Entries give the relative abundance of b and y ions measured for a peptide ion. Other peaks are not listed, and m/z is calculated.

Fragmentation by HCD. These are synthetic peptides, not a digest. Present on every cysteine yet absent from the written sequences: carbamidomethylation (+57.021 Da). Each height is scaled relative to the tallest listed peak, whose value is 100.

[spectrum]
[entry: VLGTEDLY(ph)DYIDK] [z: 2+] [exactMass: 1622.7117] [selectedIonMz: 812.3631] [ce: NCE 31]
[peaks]
147.113 | 30 = y1
213.160 | 59 = b2
262.140 | 61 = y2
270.181 | 9 = b3
371.229 | 5 = b4
375.224 | 17 = y3
505.218 | 8 = y7++
538.287 | 39 = y4
653.314 | 31 = y5
677.776 | 6 = y10++
762.829 | 17 = y12++
896.344 | 82 = y6
1009.428 | 54 = y7
1124.455 | 95 = y8
1253.497 | 28 = y9
1354.545 | 8 = y10
1411.567 | 100 = y11

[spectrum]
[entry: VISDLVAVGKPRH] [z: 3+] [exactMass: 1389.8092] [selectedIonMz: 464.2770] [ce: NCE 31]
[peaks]
156.077 | 47 = y1
213.160 | 37 = b2
269.166 | 2 = y4++
297.677 | 2 = y5++
347.211 | 3 = y6++
382.730 | 15 = y7++
409.231 | 19 = y3
415.219 | 15 = b4
432.264 | 13 = y8++
488.806 | 11 = y9++
528.303 | 2 = b5
537.326 | 6 = y4
546.320 | 9 = y10++
589.836 | 100 = y11++
594.347 | 49 = y5
646.378 | 19 = y12++
693.415 | 27 = y6
764.453 | 51 = y7
863.521 | 14 = y8
976.605 | 1 = y9

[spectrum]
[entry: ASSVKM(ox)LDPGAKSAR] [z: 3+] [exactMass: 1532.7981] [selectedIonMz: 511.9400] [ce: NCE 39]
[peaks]
159.076 | 4 = b2
175.119 | 6 = y1
231.145 | 2 = y4++
246.108 | 2 = b3
246.156 | 2 = y2
266.664 | 2 = y5++
295.174 | 11 = y6++
333.188 | 13 = y3
343.701 | 100 = y7++
345.177 | 3 = b4
461.283 | 11 = y4
473.272 | 2 = b5
532.320 | 12 = y5
589.342 | 37 = y6
595.322 | 2 = y11++
620.307 | 2 = b6
686.394 | 22 = y7
801.421 | 2 = y8
848.418 | 3 = b8

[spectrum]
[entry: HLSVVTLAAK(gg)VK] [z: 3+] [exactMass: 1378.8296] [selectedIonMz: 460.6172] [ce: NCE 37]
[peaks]
147.113 | 34 = y1
246.181 | 23 = y2
251.150 | 80 = b2
319.187 | 7 = b6++
338.182 | 36 = b3
437.251 | 69 = b4
488.319 | 36 = y3
536.319 | 48 = b5
559.356 | 65 = y4
630.393 | 100 = y5
637.367 | 27 = b6
743.477 | 19 = y6
750.451 | 6 = b7
844.525 | 10 = y7

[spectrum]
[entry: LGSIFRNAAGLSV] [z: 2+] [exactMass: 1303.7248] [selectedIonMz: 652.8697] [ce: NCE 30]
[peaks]
118.086 | 12 = y1
171.113 | 10 = b2
205.118 | 100 = y2
258.145 | 17 = b3
318.202 | 3 = y3
371.229 | 2 = b4
375.224 | 2 = y4
430.243 | 2 = b8++
446.261 | 2 = y5
465.761 | 4 = b9++
494.272 | 13 = b10++
550.814 | 3 = b11++
594.330 | 8 = b12++
674.398 | 3 = b6
787.442 | 5 = y8
788.441 | 4 = b7
859.478 | 9 = b8
930.516 | 26 = b9
934.510 | 12 = y9
987.537 | 55 = b10
1047.595 | 2 = y10
1100.621 | 45 = b11
1134.627 | 3 = y11
1187.653 | 4 = b12
1191.648 | 3 = y12

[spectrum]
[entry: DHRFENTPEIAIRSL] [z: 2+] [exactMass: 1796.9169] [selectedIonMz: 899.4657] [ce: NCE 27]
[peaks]
655.810 | 1 = b11++
672.440 | 1 = y6
790.402 | 2 = b13++
833.918 | 2 = b14++
841.952 | 100 = y14++
1113.626 | 1 = y10

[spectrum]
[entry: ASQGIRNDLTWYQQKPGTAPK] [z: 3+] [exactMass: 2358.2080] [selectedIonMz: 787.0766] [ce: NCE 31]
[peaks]
147.113 | 21 = y1
159.076 | 6 = b2
244.166 | 75 = y2
287.135 | 2 = b3
315.203 | 13 = y3
344.156 | 4 = b4
421.709 | 6 = b8++
473.272 | 6 = y5
528.775 | 10 = b10++
559.304 | 12 = y10++
570.325 | 100 = y6
621.815 | 4 = b11++
652.343 | 10 = y11++
698.420 | 29 = y7
702.867 | 4 = y12++
703.347 | 4 = b12++
727.385 | 4 = b7
759.409 | 4 = y13++
767.376 | 2 = b13++
826.478 | 21 = y8
831.405 | 2 = b14++
842.411 | 40 = b8
895.453 | 4 = b15++
943.979 | 4 = b16++
954.537 | 21 = y9
955.496 | 35 = b9
1008.537 | 4 = y17++
1037.047 | 6 = y18++
1056.543 | 63 = b10
1058.532 | 10 = b19++
1101.077 | 2 = y19++
1117.600 | 27 = y10
1242.623 | 38 = b11
1303.679 | 8 = y11
1404.727 | 2 = y12
1405.686 | 17 = b12
1533.745 | 12 = b13
1661.803 | 8 = b14

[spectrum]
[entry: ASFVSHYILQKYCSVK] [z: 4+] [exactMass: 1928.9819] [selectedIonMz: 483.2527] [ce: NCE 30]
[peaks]
147.113 | 32 = y1
159.076 | 44 = b2
246.181 | 6 = y2
328.657 | 2 = y5++
333.213 | 7 = y3
392.705 | 11 = y6++
456.734 | 6 = y7++
480.255 | 21 = y11+++
493.244 | 19 = y4
509.266 | 47 = y12+++
513.276 | 16 = y8++
542.289 | 41 = y13+++
569.818 | 11 = y9++
591.312 | 37 = y14+++
620.322 | 26 = y15+++
651.350 | 33 = y10++
656.307 | 51 = y5
719.380 | 3 = b12++
719.879 | 34 = y11++
763.395 | 100 = y12++
784.402 | 39 = y6
812.929 | 39 = y13++
912.461 | 23 = y7
1025.545 | 20 = y8
1138.629 | 13 = y9
1301.692 | 13 = y10

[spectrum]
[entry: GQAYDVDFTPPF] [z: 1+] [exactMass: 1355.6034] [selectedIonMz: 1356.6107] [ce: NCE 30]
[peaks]
186.087 | 5 = b2
257.124 | 9 = b3
263.139 | 39 = y2
360.192 | 100 = y3
420.188 | 2 = b4
461.239 | 1 = y4
535.215 | 5 = b5
634.283 | 4 = b6
749.310 | 2 = b7
997.426 | 4 = b9

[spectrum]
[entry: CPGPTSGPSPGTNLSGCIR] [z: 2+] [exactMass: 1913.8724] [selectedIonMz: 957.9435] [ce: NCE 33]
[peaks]
175.119 | 11 = y1
258.091 | 11 = b2
315.112 | 31 = b3
412.165 | 2 = b4
505.255 | 12 = y4
513.213 | 8 = b5
537.772 | 20 = y10++
592.287 | 25 = y5
600.245 | 9 = b6
629.814 | 10 = y12++
657.266 | 9 = b7
658.325 | 6 = y13++
701.841 | 2 = y14++
705.371 | 11 = y6
800.891 | 33 = y16++
819.414 | 15 = y7
829.402 | 50 = y17++
841.351 | 12 = b9
877.928 | 55 = y18++
920.462 | 9 = y8
977.483 | 12 = y9
1074.536 | 100 = y10
1161.568 | 11 = y11
1258.621 | 66 = y12
1315.642 | 66 = y13
1402.674 | 29 = y14
1503.722 | 7 = y15
1600.775 | 10 = y16
1657.796 | 10 = y17

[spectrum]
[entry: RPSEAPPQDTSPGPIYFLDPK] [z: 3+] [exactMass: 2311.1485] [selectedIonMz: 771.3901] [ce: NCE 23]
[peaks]
147.113 | 2 = y1
244.166 | 42 = y2
319.666 | 11 = b6++
359.193 | 4 = y3
368.193 | 4 = b7++
432.222 | 9 = b8++
470.236 | 4 = b4
489.736 | 20 = b9++
496.776 | 9 = y8++
540.259 | 40 = b10++
541.273 | 47 = b5
573.813 | 84 = y10++
583.775 | 31 = b11++
617.329 | 11 = y11++
619.345 | 4 = y5
632.302 | 2 = b12++
638.326 | 11 = b6
660.813 | 4 = b13++
782.408 | 7 = y6
847.413 | 4 = b16++
863.437 | 16 = b8
886.449 | 7 = y16++
977.489 | 4 = b18++
978.464 | 13 = b9
992.545 | 13 = y8
1035.002 | 4 = b19++
1049.567 | 11 = y9
1079.512 | 11 = b10
1146.619 | 100 = y10
1166.544 | 44 = b11
1233.651 | 11 = y11
1334.699 | 4 = y12
1449.726 | 4 = y13